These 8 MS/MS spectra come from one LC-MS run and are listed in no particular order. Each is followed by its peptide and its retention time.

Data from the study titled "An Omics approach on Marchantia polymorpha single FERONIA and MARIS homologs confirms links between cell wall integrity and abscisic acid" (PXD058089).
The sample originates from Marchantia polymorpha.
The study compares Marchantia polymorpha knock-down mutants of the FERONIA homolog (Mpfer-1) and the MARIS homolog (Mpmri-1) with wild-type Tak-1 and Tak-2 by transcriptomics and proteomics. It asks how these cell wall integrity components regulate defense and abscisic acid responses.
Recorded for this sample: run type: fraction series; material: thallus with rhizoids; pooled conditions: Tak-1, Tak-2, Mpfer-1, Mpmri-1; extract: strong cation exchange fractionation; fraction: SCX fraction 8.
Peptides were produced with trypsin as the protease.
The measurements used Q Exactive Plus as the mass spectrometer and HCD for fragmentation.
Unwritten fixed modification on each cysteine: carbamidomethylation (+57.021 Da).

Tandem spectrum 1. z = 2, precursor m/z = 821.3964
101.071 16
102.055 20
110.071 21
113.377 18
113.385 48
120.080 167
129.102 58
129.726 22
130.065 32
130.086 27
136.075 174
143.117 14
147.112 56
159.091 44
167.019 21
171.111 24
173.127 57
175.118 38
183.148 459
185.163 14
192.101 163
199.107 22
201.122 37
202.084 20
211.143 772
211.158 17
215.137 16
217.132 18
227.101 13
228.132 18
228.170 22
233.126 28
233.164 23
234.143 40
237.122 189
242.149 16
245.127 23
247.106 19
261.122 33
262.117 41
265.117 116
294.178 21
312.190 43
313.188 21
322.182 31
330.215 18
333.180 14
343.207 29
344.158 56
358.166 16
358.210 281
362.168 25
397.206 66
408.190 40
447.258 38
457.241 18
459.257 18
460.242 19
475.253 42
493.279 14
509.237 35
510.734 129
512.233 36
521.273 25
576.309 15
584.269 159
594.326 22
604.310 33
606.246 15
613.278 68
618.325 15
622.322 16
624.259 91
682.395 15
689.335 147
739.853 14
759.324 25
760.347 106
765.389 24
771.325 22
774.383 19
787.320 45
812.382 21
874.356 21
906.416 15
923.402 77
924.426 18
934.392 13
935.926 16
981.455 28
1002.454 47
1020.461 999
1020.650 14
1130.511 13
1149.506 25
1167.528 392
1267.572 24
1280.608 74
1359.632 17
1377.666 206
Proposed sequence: YTPLFPYFTDYSK
Reliability: confident, 99%
Matched peaks: 120.080 imm. F | 129.102 y1-H2O+ | 130.086 y1-NH3+ | 136.075 imm. Y | 147.112 y1+ | 171.111 internal TP-CO | 183.148 internal PL-CO | 199.107 internal TP | 211.143 internal PL | 217.132 internal FP-CO | 233.126 internal PY-CO | 234.143 y2+ | 237.122 a2+ | 245.127 internal FP | 247.106 b2-H2O+ | 261.122 internal PY | 265.117 b2+ | 294.178 internal TPL-H2O | 312.190 internal TPL | 344.158 b3-H2O+ | 358.210 internal PLF | 362.168 b3+ | 397.206 y3+ | 408.190 internal FPY | 447.258 a4+ | 457.241 b4-H2O+ | 459.257 internal TPLF | 475.253 b4+ | 509.237 internal PYFT | 510.734 y8++ | 512.233 y4+ | 521.273 internal LFPY | 584.269 y9++ | 594.326 a5+ | 604.310 b5-H2O+ | 613.278 y5+ | 618.325 internal PLFPY | 622.322 b5+ | 624.259 internal PYFTD | 689.335 y11++ | 739.853 y12++ | 760.347 y6+ | 765.389 internal PLFPYF | 787.320 internal PYFTDY | 812.382 parent-H2O++ | 923.402 y7+ | 1002.454 y8-H2O+ | 1020.461 y8+ | 1167.528 y9+ | 1280.608 y10+ | 1377.666 y11+
tR = 89.6 min

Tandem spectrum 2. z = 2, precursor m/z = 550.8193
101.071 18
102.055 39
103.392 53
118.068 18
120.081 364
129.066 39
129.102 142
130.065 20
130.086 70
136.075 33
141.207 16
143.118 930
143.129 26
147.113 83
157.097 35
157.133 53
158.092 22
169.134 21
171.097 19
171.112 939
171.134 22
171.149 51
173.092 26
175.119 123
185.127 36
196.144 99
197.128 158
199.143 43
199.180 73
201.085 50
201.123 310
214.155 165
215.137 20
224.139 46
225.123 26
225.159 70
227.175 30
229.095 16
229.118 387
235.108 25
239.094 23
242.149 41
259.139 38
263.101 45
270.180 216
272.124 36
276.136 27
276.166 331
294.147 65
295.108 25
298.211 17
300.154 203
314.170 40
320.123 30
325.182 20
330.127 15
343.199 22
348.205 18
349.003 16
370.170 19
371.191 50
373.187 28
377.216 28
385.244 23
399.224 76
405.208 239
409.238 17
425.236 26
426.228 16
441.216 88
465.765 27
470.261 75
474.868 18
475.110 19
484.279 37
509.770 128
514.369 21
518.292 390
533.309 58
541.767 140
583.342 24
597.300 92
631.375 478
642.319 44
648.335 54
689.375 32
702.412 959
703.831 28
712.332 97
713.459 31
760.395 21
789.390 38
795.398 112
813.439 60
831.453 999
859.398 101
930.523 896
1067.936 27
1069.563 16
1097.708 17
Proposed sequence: AVVEALLETR
Reliability: confident, 99%
Matched peaks: 102.055 imm. E | 143.118 a2+ | 157.133 internal AL-CO | 158.092 y1-NH3+ | 171.112 b2+ | 171.149 internal VV-CO | 173.092 internal EA-CO | 175.119 y1+ | 185.127 internal AL | 199.143 internal VV | 199.180 internal LL-CO | 201.085 internal EA | 201.123 internal VE-CO | 227.175 internal LL | 229.118 internal VE | 259.139 y2-NH3+ | 270.180 b3+ | 276.166 y2+ | 298.211 internal ALL | 300.154 internal VEA | 314.170 internal EAL | 343.199 y6-NH3++ | 399.224 b4+ | 405.208 y3+ | 465.765 y8++ | 470.261 b5+ | 518.292 y4+ | 583.342 b6+ | 631.375 y5+ | 702.412 y6+ | 813.439 y7-H2O+ | 831.453 y7+ | 930.523 y8+
tR = 74.3 min

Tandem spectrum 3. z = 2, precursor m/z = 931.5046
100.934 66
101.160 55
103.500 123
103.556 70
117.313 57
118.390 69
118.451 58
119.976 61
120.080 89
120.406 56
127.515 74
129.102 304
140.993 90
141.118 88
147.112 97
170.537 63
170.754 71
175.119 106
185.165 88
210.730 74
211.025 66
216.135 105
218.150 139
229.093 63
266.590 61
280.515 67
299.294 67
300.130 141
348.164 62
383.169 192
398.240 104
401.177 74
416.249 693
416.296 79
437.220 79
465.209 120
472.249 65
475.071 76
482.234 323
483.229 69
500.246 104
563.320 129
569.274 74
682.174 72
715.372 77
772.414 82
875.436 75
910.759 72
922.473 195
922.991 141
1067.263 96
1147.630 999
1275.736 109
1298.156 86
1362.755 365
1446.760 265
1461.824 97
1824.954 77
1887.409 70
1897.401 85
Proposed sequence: GGNATVSKPVTSSLFPTAK
Reliability: confident, 99%
Matched peaks: 120.080 imm. F | 129.102 y1-H2O+ | 147.112 y1+ | 216.135 internal SK | 218.150 y2+ | 229.093 b3+ | 300.130 b4+ | 383.169 b5-H2O+ | 398.240 y4-H2O+ | 401.177 b5+ | 416.249 y4+ | 472.249 a6+ | 482.234 b6-H2O+ | 500.246 b6+ | 563.320 y5+ | 569.274 b7-H2O+ | 715.372 b8+ | 772.414 b16++ | 922.991 parent-NH3++ | 1147.630 y11+ | 1275.736 y12+ | 1362.755 y13+ | 1446.760 b15+ | 1461.824 y14+
tR = 62.3 min

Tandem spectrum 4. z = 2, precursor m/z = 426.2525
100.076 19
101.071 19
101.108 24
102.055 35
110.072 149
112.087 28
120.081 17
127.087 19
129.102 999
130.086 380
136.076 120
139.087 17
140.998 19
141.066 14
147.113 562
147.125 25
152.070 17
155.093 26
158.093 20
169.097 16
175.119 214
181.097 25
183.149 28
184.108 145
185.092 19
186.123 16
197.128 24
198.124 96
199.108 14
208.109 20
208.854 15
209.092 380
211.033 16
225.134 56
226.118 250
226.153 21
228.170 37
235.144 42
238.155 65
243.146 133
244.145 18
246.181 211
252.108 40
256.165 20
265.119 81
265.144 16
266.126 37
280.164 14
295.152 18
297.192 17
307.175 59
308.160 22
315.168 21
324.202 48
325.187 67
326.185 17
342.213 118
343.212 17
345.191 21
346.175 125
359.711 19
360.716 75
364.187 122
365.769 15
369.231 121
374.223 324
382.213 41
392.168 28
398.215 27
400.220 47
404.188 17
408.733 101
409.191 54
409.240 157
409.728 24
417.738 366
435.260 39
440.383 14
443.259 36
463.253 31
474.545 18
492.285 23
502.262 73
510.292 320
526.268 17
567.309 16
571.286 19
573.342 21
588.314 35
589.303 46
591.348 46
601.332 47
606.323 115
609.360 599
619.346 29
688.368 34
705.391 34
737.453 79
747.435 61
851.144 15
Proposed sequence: NKVTYVK
Reliability: confident, 99%
Matched peaks: 101.108 imm. K | 129.102 y1-H2O+ | 130.086 y1-NH3+ | 136.076 imm. Y | 147.113 y1+ | 225.134 b2-H2O+ | 226.118 b2-NH3+ | 228.170 y2-H2O+ | 243.146 b2+ | 246.181 y2+ | 265.119 internal TY | 295.152 b5-NH3++ | 324.202 b3-H2O+ | 325.187 b3-NH3+ | 342.213 b3+ | 346.175 internal VTY-H2O | 360.716 y6-NH3++ | 364.187 internal VTY | 369.231 y6++ | 409.240 y3+ | 417.738 parent-NH3++ | 443.259 b4+ | 463.253 internal VTYV | 492.285 y4-H2O+ | 510.292 y4+ | 588.314 b5-H2O+ | 589.303 b5-NH3+ | 591.348 y5-H2O+ | 606.323 b5+ | 609.360 y5+ | 688.368 b6-NH3+ | 705.391 b6+ | 737.453 y6+
tR = 7.6 min

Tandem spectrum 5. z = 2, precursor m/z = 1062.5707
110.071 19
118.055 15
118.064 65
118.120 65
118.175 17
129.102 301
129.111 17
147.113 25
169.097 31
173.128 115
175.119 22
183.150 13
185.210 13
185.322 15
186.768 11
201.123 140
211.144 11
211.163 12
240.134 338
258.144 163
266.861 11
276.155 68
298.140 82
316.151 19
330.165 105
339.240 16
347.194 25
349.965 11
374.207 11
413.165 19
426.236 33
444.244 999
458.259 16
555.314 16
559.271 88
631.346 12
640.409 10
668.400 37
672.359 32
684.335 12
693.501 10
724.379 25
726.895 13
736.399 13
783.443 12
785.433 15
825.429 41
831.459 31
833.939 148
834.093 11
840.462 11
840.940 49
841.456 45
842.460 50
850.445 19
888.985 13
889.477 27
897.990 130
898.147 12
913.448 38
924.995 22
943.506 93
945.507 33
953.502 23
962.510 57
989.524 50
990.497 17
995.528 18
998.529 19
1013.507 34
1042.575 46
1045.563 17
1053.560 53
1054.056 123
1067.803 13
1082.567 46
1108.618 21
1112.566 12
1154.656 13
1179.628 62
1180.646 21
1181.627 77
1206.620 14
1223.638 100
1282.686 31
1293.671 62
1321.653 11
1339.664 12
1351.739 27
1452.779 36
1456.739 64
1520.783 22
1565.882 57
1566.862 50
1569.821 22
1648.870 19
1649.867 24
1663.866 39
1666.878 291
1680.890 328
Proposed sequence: SIEKPIYNHVTGLLDPAEK
Reliability: confident, 99%
Matched peaks: 110.071 imm. H | 129.102 y1-H2O+ | 147.113 y1+ | 169.097 internal PA | 173.128 a2+ | 183.150 internal PI-CO | 201.123 b2+ | 211.144 internal PI | 258.144 y2-H2O+ | 276.155 y2+ | 298.140 internal PAE | 330.165 b3+ | 339.240 internal KPI | 347.194 y3+ | 374.207 internal PIY | 413.165 internal DPAE | 426.236 y4-H2O+ | 444.244 y4+ | 458.259 b4+ | 555.314 b5+ | 559.271 y5+ | 668.400 b6+ | 672.359 y6+ | 724.379 internal PIYNHV | 726.895 b13++ | 783.443 b14++ | 785.433 y7+ | 825.429 y8-NH3+ | 831.459 b7+ | 833.939 y15++ | 842.460 y8+ | 888.985 y16-H2O++ | 889.477 b16++ | 897.990 y16++ | 924.995 b17++ | 943.506 y9+ | 945.507 b8+ | 953.502 y17-H2O++ | 962.510 y17++ | 989.524 b18++ | 1042.575 y10+ | 1053.560 parent-H2O++ | 1054.056 parent-NH3++ | 1082.567 b9+ | 1179.628 y11+ | 1181.627 b10+ | 1282.686 b11+ | 1293.671 y12+ | 1452.779 b13+ | 1456.739 y13+ | 1569.821 y14+ | 1648.870 y15-H2O+ | 1649.867 y15-H2O+ M+1 | 1663.866 b15-NH3+ | 1666.878 y15+ | 1680.890 b15+
tR = 74.1 min

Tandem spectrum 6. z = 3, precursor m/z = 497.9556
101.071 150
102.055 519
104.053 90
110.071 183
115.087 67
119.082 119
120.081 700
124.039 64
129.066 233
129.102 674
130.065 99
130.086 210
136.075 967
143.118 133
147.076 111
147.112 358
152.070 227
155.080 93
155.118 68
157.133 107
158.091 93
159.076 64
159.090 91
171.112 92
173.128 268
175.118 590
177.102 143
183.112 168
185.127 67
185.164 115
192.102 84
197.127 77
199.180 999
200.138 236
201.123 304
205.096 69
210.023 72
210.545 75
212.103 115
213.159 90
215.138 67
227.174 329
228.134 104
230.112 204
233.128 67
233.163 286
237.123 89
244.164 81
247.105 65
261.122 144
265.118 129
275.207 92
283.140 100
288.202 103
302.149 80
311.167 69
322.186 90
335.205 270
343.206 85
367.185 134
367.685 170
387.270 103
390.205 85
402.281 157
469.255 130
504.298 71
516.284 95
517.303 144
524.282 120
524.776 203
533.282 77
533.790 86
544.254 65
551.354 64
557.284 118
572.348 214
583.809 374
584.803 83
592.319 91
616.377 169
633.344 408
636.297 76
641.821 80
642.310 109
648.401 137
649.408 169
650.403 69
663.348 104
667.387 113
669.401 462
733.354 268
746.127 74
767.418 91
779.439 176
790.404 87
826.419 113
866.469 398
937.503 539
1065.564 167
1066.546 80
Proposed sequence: LIVTQASYVDKVR
Reliability: confident, 99%
Matched peaks: 101.071 imm. Q | 136.075 imm. Y | 158.091 y1-NH3+ | 175.118 y1+ | 199.180 a2+ | 227.174 b2+ | 402.281 y3+ | 469.255 y8++ | 517.303 y4+ | 524.282 y9-H2O++ | 524.776 y9-NH3++ | 533.282 y9++ | 583.809 y10++ | 616.377 y5+ | 633.344 y11++ | 779.439 y6+ | 866.469 y7+ | 937.503 y8+ | 1065.564 y9+
tR = 58.9 min

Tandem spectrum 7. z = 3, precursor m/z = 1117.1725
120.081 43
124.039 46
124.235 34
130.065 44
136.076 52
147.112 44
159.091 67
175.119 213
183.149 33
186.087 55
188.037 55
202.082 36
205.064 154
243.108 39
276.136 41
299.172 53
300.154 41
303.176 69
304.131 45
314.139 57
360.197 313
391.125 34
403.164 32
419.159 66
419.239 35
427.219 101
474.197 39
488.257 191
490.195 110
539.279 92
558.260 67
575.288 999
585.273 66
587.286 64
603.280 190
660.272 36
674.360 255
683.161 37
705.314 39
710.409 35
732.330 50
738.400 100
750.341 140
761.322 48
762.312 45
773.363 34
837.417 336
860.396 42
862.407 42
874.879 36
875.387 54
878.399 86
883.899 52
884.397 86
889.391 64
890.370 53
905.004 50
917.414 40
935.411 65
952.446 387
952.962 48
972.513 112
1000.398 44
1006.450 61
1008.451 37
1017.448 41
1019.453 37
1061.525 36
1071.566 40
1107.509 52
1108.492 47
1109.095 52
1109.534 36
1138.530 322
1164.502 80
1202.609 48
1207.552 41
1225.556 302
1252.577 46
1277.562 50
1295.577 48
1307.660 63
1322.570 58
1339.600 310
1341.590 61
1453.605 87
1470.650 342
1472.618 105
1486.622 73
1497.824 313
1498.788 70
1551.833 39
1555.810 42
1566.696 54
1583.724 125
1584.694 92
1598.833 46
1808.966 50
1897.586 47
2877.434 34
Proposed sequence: GM(ox)VDALFQGATGMGTQNAIMNSWDYVSQGQR
Reliability: confident, 99%
Matched peaks: 120.081 imm. F | 136.076 imm. Y | 159.091 imm. W | 175.119 y1+ | 186.087 internal QG | 202.082 internal NS | 205.064 b2+ | 243.108 internal QN | 276.136 a3+ | 299.172 internal NAI | 300.154 internal DAL | 303.176 y2+ | 304.131 b3+ | 360.197 y3+ | 419.159 b4+ | 488.257 y4+ | 490.195 b5+ | 539.279 b6-CH4SO+ | 558.260 y5-NH3+ | 575.288 y5+ | 585.273 b6-H2O+ | 603.280 b6+ | 674.360 y6+ | 732.330 b7-H2O+ | 750.341 b7+ | 837.417 y7+ | 860.396 b8-H2O+ | 878.399 b8+ | 917.414 b9-H2O+ | 952.446 y8+ | 1019.453 y18-NH3++ | 1107.509 b11+ | 1138.530 y9+ | 1207.552 y10-H2O+ | 1225.556 y10+ | 1277.562 b13-H2O+ | 1295.577 b13+ | 1322.570 y11-NH3+ | 1339.600 y11+ | 1453.605 y12-NH3+ | 1470.650 y12+ | 1566.696 y13-NH3+ | 1583.724 y13+
Looks chimeric with: LPTDPLTPVVMVGPGTGLAPFR, charge 2, m/z 1118.12; its peaks: 419.239 y3+ | 427.219 b4+ | 738.400 b7+ | 1497.824 y15+
tR = 95.5 min

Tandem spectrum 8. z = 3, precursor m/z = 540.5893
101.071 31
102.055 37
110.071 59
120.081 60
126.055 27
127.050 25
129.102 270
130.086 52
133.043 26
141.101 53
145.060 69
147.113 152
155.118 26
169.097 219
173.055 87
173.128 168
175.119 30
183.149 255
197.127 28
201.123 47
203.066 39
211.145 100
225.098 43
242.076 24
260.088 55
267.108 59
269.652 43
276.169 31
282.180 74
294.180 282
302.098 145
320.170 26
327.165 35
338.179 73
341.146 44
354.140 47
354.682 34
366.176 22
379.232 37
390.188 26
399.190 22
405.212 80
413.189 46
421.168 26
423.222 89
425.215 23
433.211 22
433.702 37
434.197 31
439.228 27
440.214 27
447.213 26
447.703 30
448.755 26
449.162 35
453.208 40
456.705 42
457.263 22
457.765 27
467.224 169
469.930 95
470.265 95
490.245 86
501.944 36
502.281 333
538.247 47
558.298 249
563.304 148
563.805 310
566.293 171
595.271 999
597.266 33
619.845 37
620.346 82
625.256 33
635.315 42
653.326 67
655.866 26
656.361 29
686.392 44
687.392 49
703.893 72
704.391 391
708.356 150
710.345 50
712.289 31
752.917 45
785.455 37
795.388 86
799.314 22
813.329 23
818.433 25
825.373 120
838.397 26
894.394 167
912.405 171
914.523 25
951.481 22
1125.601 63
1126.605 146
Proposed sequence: LSHEVSGDSLGDEFK
Reliability: confident, 99%
Matched peaks: 102.055 imm. E | 110.071 imm. H | 120.081 imm. F | 127.050 internal SG-H2O | 129.102 y1-H2O+ | 130.086 y1-NH3+ | 145.060 internal SG | 147.113 y1+ | 173.055 internal GD | 173.128 a2+ | 201.123 b2+ | 203.066 internal DS | 225.098 internal SH | 242.076 internal SGD-H2O | 260.088 internal SGD | 267.108 internal HE | 276.169 y2-H2O+ | 294.180 y2+ | 302.098 internal GDE | 320.170 b3-H2O+ | 327.165 b6++ | 338.179 b3+ | 354.140 internal SHE | 354.682 y6++ | 366.176 internal HEV | 405.212 y3-H2O+ | 413.189 b8++ | 423.222 y3+ | 439.228 a4+ | 447.703 b9-H2O++ | 453.208 internal SHEV | 456.705 b9++ | 467.224 b4+ | 538.247 y4+ | 566.293 b5+ | 595.271 y5+ | 635.315 b6-H2O+ | 653.326 b6+ | 708.356 y6+ | 710.345 b7+ | 795.388 y7+ | 825.373 b8+ | 894.394 b9-H2O+ | 912.405 b9+
Looks chimeric with: LPPALPDQVKPGQTR, charge 3, m/z 539.64; its peaks: 175.119 y1+ | 211.145 b2+ | 379.232 b4+ | 558.298 y5+ | 686.392 y6+ | 1125.601 y10+
tR = 54.5 min